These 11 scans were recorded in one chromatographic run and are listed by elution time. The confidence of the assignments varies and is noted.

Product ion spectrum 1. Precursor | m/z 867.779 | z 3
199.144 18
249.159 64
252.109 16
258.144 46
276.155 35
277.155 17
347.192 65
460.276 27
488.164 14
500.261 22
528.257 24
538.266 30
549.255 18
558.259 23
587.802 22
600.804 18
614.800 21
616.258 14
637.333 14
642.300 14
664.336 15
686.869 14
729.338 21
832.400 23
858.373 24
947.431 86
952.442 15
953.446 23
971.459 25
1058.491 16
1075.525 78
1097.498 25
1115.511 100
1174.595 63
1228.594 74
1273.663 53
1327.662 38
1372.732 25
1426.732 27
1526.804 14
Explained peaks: y(2) = 276.155 | y(3) = 347.192 | y(4) = 460.276 | y(7) = 832.400 | y(8) = 947.431 | y(9) = 1075.525 | y(9)++ = 538.266 | y(10) = 1174.595 | y(10)++ = 587.802 | y(11) = 1273.663 | y(11)++ = 637.333 | y(12) = 1372.732 | y(12)++ = 686.869 | b(2) = 277.155 | b(5) = 528.257 | b(6) = 642.300 | b(8) = 858.373 | b(9) = 971.459 | b(10) = 1058.491 | b(11) = 1115.511 | b(11)++ = 558.259 | b(12) = 1228.594 | b(12)++ = 614.800 | b(13) = 1327.662 | b(13)++ = 664.336 | b(14) = 1426.732 | y(2)-H2O = 258.144 | b(9)-H2O = 953.446 | b(11)-H2O = 1097.498 | b(11)-H2O++ = 549.255 | a(2) = 249.159 | a(5) = 500.261 | internal VV = 199.144 | internal HN = 252.109 | internal DNEE = 488.164
Best hit: YLGGHNDTISGIVVVKDNEEIAEK isolated at M+1, probability 99%
Formula: C113H182N30O40

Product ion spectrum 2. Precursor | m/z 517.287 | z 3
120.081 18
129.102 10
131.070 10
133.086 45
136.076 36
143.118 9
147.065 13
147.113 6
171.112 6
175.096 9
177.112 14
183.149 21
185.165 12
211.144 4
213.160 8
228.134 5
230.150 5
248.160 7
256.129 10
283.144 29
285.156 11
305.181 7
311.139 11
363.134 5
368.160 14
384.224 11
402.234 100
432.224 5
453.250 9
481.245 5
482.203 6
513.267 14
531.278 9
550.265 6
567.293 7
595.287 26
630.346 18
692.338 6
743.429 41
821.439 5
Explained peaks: y(1) = 147.113 | y(2) = 248.160 | y(3) = 305.181 | y(4) = 402.234 | y(5) = 531.278 | y(6) = 630.346 | y(7) = 743.429 | b(2) = 311.139 | b(3) = 368.160 | b(4) = 481.245 | b(5) = 595.287 | b(6) = 692.338 | y(1)-H2O = 129.102 | y(2)-H2O = 230.150 | y(4)-H2O = 384.224 | y(5)-H2O = 513.267 | a(2) = 283.144 | a(4) = 453.250 | a(5) = 567.293 | internal GI-CO = 143.118 | internal GI = 171.112 | internal PI-CO = 183.149 | internal IV-CO = 185.165 | internal PI = 211.144 | internal IV = 213.160 | internal IN = 228.134 | internal PGT = 256.129 | internal GIN = 285.156 | internal FGIN = 432.224 | Imm-F = 120.081 | Imm-Y = 136.076
Best hit: YFGINPIIVEPGTK isolated at M+2, probability 98%
Formula: C74H114N16O20

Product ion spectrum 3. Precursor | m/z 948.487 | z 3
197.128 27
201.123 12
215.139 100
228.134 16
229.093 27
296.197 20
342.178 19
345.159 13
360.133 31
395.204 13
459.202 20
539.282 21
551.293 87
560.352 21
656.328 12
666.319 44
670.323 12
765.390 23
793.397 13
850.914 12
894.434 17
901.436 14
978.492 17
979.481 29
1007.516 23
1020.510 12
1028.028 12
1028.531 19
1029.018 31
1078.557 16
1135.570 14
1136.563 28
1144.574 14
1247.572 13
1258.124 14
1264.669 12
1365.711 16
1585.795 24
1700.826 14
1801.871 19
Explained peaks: y(3) = 395.204 | y(5) = 551.293 | y(6) = 666.319 | y(7) = 765.390 | y(8) = 894.434 | y(9) = 1007.516 | y(10) = 1136.563 | y(12) = 1365.711 | y(14) = 1585.795 | y(14)++ = 793.397 | y(19)++ = 1028.531 | b(2) = 215.139 | b(2)-H2O = 197.128 | b(5)-NH3 = 539.282 | b(6)-NH3 = 670.323 | internal VT = 201.123 | internal IN = 228.134 | internal NN = 229.093 | internal INN = 342.178 | internal NMV = 345.159 | internal NNM = 360.133 | internal NNMV = 459.202
Best hit: TLINNMVVGVTNGYTKELEVN(+0.98)GVGYR isolated at M+2, probability 90%
Formula: C124H201N33O41S

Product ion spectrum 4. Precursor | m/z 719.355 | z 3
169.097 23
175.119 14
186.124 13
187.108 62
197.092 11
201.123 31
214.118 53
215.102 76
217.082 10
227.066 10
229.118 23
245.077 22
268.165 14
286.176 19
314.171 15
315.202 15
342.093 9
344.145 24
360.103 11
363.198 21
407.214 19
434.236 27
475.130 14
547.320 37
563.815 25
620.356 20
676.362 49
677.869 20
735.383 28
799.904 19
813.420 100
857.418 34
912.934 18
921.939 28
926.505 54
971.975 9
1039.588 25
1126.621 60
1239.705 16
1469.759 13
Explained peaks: y(1) = 175.119 | b(2) = 201.123 | b(5)++ = 286.176 | y(3)-NH3 = 434.236 | b(7)-H2O++ = 363.198
Best hit: VTIEKDGVEQDVYGDGIYR, probability 20% / DKGM(+15.99)EIDEVADILETYPAK isolated at M+3, probability 10% / other, probability 70%

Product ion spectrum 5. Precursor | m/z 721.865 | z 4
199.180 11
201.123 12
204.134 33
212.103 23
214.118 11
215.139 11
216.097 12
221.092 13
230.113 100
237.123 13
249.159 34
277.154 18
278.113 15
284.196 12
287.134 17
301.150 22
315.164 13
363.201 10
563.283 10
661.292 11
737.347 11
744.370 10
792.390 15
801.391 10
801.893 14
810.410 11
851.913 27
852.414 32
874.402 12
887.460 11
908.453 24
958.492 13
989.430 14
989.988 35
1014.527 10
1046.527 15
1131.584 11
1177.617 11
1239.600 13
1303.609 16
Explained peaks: y(2) = 204.134 | y(7) = 737.347 | y(8) = 874.402 | y(9) = 989.430 | y(11) = 1303.609 | y(13)++ = 744.370 | y(14)++ = 801.391 | y(15)++ = 851.913 | y(16)++ = 908.453 | y(17)++ = 989.988 | y(18)++ = 1046.527 | y(20)++ = 1131.584 | b(2) = 230.113 | b(3) = 301.150 | b(8) = 792.390 | y(3)-H2O = 315.164 | y(8)-CH4SO = 810.410 | y(18)-CH4SO++ = 1014.527 | b(2)-H2O = 212.103 | b(7)-H2O = 661.292 | b(9)-H2O = 887.460 | internal SL = 201.123 | internal LT = 215.139 | internal TN = 216.097 | internal GY = 221.092 | internal LY-CO = 249.159 | internal LY = 277.154 | internal GYG = 278.113 | internal GLL = 284.196 | internal TNA = 287.134 | y(14)++ iso1 = 801.893 | y(15)++ iso1 = 852.414
Best hit: TQATGYGLLYLTNALWKDHGM(+15.99)SLEGK isolated at M+1, probability 99%
Formula: C129H199N33O40S

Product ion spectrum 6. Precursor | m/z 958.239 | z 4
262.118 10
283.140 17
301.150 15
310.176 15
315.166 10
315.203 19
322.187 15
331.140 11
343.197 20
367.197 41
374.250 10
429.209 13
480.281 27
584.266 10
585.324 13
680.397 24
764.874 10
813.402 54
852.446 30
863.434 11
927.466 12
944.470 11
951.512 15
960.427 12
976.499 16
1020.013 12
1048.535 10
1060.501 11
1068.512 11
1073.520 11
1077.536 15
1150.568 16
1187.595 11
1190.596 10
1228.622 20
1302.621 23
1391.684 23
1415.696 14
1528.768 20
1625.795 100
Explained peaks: y(2) = 310.176 | y(3) = 367.197 | y(4) = 480.281 | y(6) = 680.397 | y(8) = 852.446 | y(9) = 951.512 | y(11) = 1228.622 | y(12) = 1391.684 | y(13)++ = 764.874 | y(14) = 1625.795 | y(14)++ = 813.402 | y(17)++ = 976.499 | y(18)++ = 1020.013 | y(20)++ = 1150.568 | b(4) = 343.197 | b(10) = 944.470 | b(12) = 1187.595 | b(13) = 1302.621 | b(14) = 1415.696 | y(19)-NH3++ = 1068.512 | b(7)-NH3 = 584.266 | a(4) = 315.203 | internal FN = 262.118 | internal NSV-H2O = 283.140 | internal NSV = 301.150 | internal SVQ = 315.166 | internal NSVQ = 429.209
Best hit: GSVVGNSTELKN(+0.98)DIIFNSVQVPHYNYVGDSILGYK isolated at M+2, probability 80% / GSVVGN(+0.98)STELKNDIIFNSVQVPHYNYVGDSILGYK isolated at M+2, probability 5%

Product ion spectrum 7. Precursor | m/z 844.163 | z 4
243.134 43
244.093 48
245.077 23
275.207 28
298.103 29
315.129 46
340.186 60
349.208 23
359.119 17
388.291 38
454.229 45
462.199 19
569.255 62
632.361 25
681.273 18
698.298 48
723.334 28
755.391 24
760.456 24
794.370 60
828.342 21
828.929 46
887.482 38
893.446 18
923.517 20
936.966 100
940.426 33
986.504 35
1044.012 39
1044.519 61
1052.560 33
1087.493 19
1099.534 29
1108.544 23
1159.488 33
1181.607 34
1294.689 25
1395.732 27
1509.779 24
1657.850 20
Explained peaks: y(2) = 275.207 | y(3) = 388.291 | y(5) = 632.361 | y(6) = 760.456 | y(7) = 923.517 | y(8) = 1052.560 | y(9) = 1181.607 | y(10) = 1294.689 | y(11) = 1395.732 | y(12) = 1509.779 | y(12)++ = 755.391 | y(13)++ = 828.929 | y(14)++ = 893.446 | y(15)++ = 936.966 | y(16)++ = 986.504 | y(17)++ = 1044.012 | b(2) = 243.134 | b(3) = 340.186 | b(8) = 940.426 | b(9) = 1087.493 | y(18)-NH3++ = 1099.534 | internal QD = 244.093 | internal DE = 245.077 | internal AQD = 315.129 | internal NDE = 359.119 | internal PELN = 454.229 | internal FAQD = 462.199 | internal PELND = 569.255 | internal PELNDE = 698.298 | y(17)++ iso1 = 1044.519
Best hit: ELPELNDEFAQDVSEFNTLEEYKEDLKK isolated at M+1, probability 95%
Formula: C149H226N34O55

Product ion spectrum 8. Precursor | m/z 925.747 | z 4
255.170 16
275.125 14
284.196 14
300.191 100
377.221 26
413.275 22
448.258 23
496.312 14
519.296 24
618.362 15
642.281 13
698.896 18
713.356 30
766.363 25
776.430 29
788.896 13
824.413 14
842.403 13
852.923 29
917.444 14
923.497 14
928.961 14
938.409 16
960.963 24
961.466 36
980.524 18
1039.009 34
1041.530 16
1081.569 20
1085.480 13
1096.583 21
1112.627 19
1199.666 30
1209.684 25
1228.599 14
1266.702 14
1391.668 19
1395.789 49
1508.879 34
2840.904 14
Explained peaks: y(3) = 377.221 | y(4) = 448.258 | y(5) = 519.296 | y(6) = 618.362 | y(8) = 776.430 | y(9) = 923.497 | y(10) = 980.524 | y(11) = 1081.569 | y(12) = 1228.599 | y(13) = 1391.668 | y(15)++ = 788.896 | y(16)++ = 824.413 | y(17)++ = 852.923 | y(18)++ = 917.444 | y(19)++ = 960.963 | y(21)++ = 1039.009 | b(3) = 300.191 | b(4) = 413.275 | b(10) = 1112.627 | b(11) = 1199.666 | b(13) = 1395.789 | b(14) = 1508.879 | y(19)-CH4SO++ = 928.961 | b(5)-H2O = 496.312 | internal ILG = 284.196 | y(19)++ iso1 = 961.466
Best hit: SVLLTAEELRSPVILGVSEGAGKYM(+15.99)TGFGTVAAMVK isolated at M+2, probability 99%
Formula: C164H273N41O51S2

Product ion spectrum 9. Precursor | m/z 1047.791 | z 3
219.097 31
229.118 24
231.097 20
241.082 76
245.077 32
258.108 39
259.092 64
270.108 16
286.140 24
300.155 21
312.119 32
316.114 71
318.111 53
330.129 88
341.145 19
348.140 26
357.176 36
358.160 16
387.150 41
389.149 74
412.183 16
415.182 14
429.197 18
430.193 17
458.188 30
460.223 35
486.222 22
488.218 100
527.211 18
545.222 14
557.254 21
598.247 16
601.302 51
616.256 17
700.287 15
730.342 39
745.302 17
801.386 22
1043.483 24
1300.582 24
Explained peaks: y(2) = 219.097 | y(3) = 348.140 | b(3) = 318.111 | b(4) = 389.149 | b(5) = 488.218 | b(6) = 601.302 | b(7) = 730.342 | b(8) = 801.386 | b(10) = 1043.483 | b(13) = 1300.582 | y(3)-H2O = 330.129 | y(4)-H2O = 429.197 | a(5) = 460.223 | internal VE = 229.118 | internal EE-CO = 231.097 | internal EE-H2O = 241.082 | internal DE = 245.077 | internal ADA = 258.108 | internal EE = 259.092 | internal DAV = 286.140 | internal EAV = 300.155 | internal ADE = 316.114 | internal ADAV = 357.176 | internal VEE = 358.160 | internal AADE = 387.150 | internal DEAV = 415.182
Best hit: MADAVIEANQGAEM(+15.99)TAEEAESAAADEAVEEA isolated at M+2, probability 90%
Formula: C125H199N33O57S2

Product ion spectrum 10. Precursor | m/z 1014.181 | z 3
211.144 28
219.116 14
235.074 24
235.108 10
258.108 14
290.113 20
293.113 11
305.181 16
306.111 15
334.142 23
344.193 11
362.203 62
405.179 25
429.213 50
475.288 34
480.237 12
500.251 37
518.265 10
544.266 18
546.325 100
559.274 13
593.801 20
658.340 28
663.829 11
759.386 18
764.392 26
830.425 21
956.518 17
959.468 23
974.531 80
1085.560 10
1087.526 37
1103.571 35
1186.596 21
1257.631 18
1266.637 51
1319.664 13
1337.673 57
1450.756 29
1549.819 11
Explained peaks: y(3) = 305.181 | y(4) = 362.203 | y(5) = 475.288 | y(6) = 546.325 | y(7) = 764.392 | y(9) = 974.531 | y(10) = 1103.571 | y(11) = 1266.637 | y(12) = 1337.673 | y(13) = 1450.756 | y(14) = 1549.819 | b(5) = 559.274 | b(6) = 658.340 | b(7) = 759.386 | b(8) = 830.425 | b(9) = 959.468 | b(9)++ = 480.237 | b(10) = 1087.526 | b(10)++ = 544.266 | b(11) = 1186.596 | b(11)++ = 593.801 | b(12) = 1257.631 | y(4)-H2O = 344.193 | y(9)-H2O = 956.518 | y(10)-H2O = 1085.560 | y(12)-H2O = 1319.664 | b(13)-H2O++ = 663.829 | internal PI = 211.144 | internal SM(+15.99) = 235.074 | internal AY = 235.108 | internal EQ = 258.108 | internal W(+31.99)A = 290.113 | internal YE = 293.113 | internal ASM(+15.99) = 306.111 | internal SM(+15.99)V = 334.142 | internal VASM(+15.99) = 405.179 | internal PIW(+31.99) = 429.213 | internal PIW(+31.99)A = 500.251
Best hit: SDLKDVTAEQVASM(+15.99)VIAYEPIW(+31.99)AIGTGK, probability 90%
Formula: C134H214N32O46S

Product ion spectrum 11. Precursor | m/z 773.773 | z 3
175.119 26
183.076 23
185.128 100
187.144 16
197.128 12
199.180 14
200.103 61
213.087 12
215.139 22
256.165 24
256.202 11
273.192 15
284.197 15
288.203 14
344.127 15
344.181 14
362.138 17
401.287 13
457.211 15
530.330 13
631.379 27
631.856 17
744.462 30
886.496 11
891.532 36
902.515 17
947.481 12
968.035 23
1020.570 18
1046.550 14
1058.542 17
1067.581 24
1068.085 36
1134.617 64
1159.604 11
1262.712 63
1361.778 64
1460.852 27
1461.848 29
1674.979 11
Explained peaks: y(1) = 175.119 | y(2) = 288.203 | y(3) = 401.287 | y(4) = 530.330 | y(5) = 631.379 | y(6) = 744.462 | y(7) = 891.532 | y(8) = 1020.570 | y(9) = 1134.617 | y(10) = 1262.712 | y(10)++ = 631.856 | y(11) = 1361.778 | y(12) = 1460.852 | y(14) = 1674.979 | y(15)++ = 902.515 | y(16)++ = 968.035 | y(18)++ = 1067.581 | b(2) = 185.128 | b(3) = 256.165 | internal TL-CO = 187.144 | internal TL-H2O = 197.128 | internal AQ = 200.103 | internal TL = 215.139 | internal MET-H2O = 344.127 | internal ETL = 344.181 | internal MET = 362.138 | y(18)++ iso1 = 1068.085 | y(12) iso1 = 1461.848
Best hit: AIAQMETLVVKNEFLTELLR isolated at M+1, probability 98%
Formula: C104H176N26O31S

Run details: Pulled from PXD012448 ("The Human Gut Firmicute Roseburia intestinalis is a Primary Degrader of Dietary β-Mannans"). The sample comes from Roseburia intestinalis L1-82. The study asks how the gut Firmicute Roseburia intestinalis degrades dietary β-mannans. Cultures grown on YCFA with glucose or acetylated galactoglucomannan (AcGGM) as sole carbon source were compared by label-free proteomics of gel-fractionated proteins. Sample conditions: strain: L1-82; genome: PRJNA30005; medium: YCFA with 0.5% acetylated galactoglucomannan; time: mid-exponential phase. The digestion used trypsin. The instrument was Q Exactive, and the fragmentation method was HCD.